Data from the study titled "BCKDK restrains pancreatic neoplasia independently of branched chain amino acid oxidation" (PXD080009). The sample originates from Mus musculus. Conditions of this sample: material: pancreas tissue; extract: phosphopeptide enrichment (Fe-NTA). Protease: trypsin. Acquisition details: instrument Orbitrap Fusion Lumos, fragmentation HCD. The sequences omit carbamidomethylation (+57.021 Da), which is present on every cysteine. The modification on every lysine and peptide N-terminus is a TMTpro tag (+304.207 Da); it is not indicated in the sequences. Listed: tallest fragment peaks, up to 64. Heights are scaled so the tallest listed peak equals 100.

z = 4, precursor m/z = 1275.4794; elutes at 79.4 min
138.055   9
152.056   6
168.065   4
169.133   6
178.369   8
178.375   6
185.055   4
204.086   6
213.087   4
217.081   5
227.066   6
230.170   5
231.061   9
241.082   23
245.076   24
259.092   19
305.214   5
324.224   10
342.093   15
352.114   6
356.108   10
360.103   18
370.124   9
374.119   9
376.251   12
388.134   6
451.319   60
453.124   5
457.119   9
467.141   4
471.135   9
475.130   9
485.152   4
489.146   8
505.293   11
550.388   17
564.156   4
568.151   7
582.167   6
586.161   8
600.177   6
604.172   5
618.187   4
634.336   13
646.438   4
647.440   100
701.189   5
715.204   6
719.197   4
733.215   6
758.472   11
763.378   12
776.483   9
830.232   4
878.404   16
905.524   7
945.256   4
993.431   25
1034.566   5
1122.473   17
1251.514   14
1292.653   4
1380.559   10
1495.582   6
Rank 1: AEEEDDEEEDEDDEDEDDEEEDDEDDDEEEEEEEPVK 90%
Modifications: only the fixed ones
Bonds covered: 17 of 36
Protein match: Nucleolin (Ncl, P09405)
Residues: 240-276
Protein's organism: Mus musculus
Observed mass: 5097.888 Da
Residues whose order the peaks leave open: E11-E29
Assigned peaks:
mz,ion
217.081,ED-28 internal
227.066,ED-18 internal
231.061,DD internal
241.082,EE-18 internal
245.076,ED internal
259.092,EE internal
305.214,cleaved tag
324.224,y3^2
342.093,EDD-18 internal
356.108,EED-18 internal
360.103,EDD internal
370.124,EEE-18 internal
374.119,EED internal
376.251,b1
388.134,EEE internal
451.319,y1
475.130,DEDD internal
489.146,EEDD internal
505.293,b2
550.388,y2
634.336,b3
647.440,y3
758.472,y4-18
763.378,b4
776.483,y4
878.404,b5
905.524,y5
993.431,b6
1034.566,y6
1122.473,b7
1251.514,b8
1292.653,y8
1380.559,b9
1495.582,b10